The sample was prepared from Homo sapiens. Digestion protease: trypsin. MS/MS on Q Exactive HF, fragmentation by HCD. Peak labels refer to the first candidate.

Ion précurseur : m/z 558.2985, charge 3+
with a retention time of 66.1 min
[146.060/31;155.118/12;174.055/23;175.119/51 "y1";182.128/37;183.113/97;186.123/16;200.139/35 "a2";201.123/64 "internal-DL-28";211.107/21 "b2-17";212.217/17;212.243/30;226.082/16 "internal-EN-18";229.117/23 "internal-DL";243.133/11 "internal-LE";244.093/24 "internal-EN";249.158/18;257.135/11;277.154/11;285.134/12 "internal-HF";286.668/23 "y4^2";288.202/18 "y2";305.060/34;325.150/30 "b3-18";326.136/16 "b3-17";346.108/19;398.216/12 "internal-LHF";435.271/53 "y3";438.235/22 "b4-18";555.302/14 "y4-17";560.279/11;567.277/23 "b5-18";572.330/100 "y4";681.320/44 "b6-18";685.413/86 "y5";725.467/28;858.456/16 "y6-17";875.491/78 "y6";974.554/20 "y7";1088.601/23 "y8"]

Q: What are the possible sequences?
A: QVDLENVW(kyn)LHFIR
Assignment confidence: 90%

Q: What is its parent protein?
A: Procollagen-lysine,2-oxoglutarate 5-dioxygenase 2 (PLOD2, O00469), residues 615 to 627.